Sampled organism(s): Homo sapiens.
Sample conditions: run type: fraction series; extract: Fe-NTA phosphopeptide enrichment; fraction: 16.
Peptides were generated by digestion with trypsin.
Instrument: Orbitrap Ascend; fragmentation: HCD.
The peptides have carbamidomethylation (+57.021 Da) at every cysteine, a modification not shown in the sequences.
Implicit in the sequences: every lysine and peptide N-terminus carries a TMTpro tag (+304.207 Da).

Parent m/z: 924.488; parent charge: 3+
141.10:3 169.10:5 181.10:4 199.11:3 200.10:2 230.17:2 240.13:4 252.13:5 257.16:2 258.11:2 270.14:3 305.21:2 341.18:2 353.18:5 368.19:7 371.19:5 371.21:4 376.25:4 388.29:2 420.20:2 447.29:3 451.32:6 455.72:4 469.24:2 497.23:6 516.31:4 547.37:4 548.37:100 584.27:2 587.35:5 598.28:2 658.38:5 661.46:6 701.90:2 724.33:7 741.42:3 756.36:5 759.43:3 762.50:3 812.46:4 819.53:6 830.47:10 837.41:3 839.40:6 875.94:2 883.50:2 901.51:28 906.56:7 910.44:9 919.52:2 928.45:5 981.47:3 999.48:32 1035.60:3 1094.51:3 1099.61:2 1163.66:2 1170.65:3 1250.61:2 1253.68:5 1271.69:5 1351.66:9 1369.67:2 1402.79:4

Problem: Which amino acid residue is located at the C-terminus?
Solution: Lysine (K)

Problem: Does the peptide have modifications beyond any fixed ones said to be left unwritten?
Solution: Yes. To report: phosphorylation on S3.

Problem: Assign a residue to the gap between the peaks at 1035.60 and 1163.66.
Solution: With a residue mass of 128.06, glutamine (Q) matches the gap of 128.06.

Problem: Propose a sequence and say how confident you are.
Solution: AAS[Phospho]AATAAPTATPAAQESGTIPK - firm

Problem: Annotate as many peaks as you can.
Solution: [(141.10, "internal AP-CO"), (169.10, "internal AP"), (181.10, "internal PT-H2O"), (199.11, "internal PT"), (200.10, "internal AQ"), (240.13, "internal AAP"), (252.13, "internal APT-H2O"), (258.11, "internal QE"), (270.14, "internal APT"), (305.21, "whole tag"), (341.18, "internal TAAP"), (368.19, "internal PAAQ"), (371.19, "internal PTAT"), (376.25, "b(1)"), (447.29, "b(2)"), (451.32, "y(1)"), (497.23, "internal PAAQE"), (516.31, "b(3)-H3PO4"), (548.37, "y(2)"), (584.27, "internal PAAQES"), (587.35, "b(4)-H3PO4"), (658.38, "b(5)-H3PO4"), (661.46, "y(3)"), (701.90, "y(11)++"), (756.36, "b(5)"), (759.43, "b(6)-H3PO4"), (762.50, "y(4)"), (819.53, "y(5)"), (830.47, "b(7)-H3PO4"), (839.40, "b(6)-H2O"), (901.51, "b(8)-H3PO4"), (906.56, "y(6)"), (910.44, "b(7)-H2O"), (928.45, "b(7)"), (981.47, "b(8)-H2O"), (999.48, "b(8)"), (1035.60, "y(7)"), (1099.61, "b(10)-H3PO4"), (1163.66, "y(8)"), (1170.65, "b(11)-H3PO4"), (1250.61, "b(11)-H2O"), (1271.69, "b(12)-H3PO4"), (1351.66, "b(12)-H2O"), (1369.67, "b(12)"), (1402.79, "y(11)")]

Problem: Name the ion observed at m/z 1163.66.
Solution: The signal at m/z 1163.66 corresponds to y(8), namely the last 8 residues (QESGTIPK), charge 1+.

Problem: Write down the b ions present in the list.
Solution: b1, b2, b5, b7, b8 and b12.

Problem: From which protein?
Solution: Alkyldihydroxyacetonephosphate synthase, peroxisomal (AGPS, O00116), residues 63 to 85.